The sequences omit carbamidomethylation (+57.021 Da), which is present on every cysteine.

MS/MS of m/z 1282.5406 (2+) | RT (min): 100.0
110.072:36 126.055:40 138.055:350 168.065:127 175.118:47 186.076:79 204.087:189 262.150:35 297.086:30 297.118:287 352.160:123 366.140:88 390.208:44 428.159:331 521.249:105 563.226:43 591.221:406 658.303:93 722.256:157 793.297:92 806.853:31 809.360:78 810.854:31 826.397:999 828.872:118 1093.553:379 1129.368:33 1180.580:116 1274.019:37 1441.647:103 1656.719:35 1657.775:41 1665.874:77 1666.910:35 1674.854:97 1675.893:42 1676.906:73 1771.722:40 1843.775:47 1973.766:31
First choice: [Gln->pyro-Glu]-QGQMYMADSQCTSPGIPAHMQSR, probability 99%
Molecular formula: C104H162N32O36S4 | Monoisotopic mass: 2563.0712 Da | Cleavages seen: 14 of 22 | Organism: Homo sapiens
Peaks accounted for:
imm(H) 110.07
y1 175.12
y2 262.15
b3 297.12
y3 390.21
b4 428.16
y4 521.25
a5 563.23
b5 591.22
y5 658.30
b6 722.26
b7 793.30
y7 826.40
y15^2 828.87
y10 1093.55
y11 1180.58
precursor-17^2 1274.02

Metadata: Sample species: Homo sapiens. Sample details: material: cultured cells; method: SILAC triplex (light, medium, heavy), Q Exactive HCD DDA; mixed cell types: embryonic stem cells, embryonic stem cell-derived MSC, bone marrow-derived MSC; extract: nuclear protein fraction; fraction: 7. Protease: trypsin. Fragmentation used: HCD.